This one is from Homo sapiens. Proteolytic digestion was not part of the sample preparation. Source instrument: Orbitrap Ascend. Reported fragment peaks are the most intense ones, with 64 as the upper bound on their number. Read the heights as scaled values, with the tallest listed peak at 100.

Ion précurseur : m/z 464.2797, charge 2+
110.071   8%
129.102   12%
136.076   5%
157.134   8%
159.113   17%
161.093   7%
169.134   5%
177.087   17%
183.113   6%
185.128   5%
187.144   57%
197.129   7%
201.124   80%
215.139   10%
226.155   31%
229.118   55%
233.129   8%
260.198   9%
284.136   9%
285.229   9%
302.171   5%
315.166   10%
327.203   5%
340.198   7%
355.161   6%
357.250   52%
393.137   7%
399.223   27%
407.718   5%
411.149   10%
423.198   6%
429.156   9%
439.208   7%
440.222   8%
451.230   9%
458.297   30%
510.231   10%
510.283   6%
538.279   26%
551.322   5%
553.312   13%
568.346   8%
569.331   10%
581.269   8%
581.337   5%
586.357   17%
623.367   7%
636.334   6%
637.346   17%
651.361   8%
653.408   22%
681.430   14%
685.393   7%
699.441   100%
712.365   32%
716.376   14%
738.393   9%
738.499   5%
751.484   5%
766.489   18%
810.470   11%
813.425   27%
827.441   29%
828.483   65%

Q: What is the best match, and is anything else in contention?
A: VEIQTPKI
Posterior probability: 99%

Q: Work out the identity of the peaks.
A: a_2 201.124, internal PK 226.155, b_2 229.118, y_2 260.198, internal TPK 327.203, y_3 357.250, y_4 458.297, y_5-H2O 568.346, y_5-NH3 569.331, y_5 586.357, y_6-H2O 681.430, y_6 699.441, y_7-H2O 810.470, y_7 828.483

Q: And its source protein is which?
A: Aspartate--tRNA ligase, cytoplasmic (DARS1, P14868), residues 216 to 223.

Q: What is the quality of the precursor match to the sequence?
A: Expected m/z 464.2791; deviation +1.3 ppm.

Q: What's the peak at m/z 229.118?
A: What appears at m/z 229.118 is b_2, namely the first 2 residues (VE), charge 1+.

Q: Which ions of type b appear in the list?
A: b2.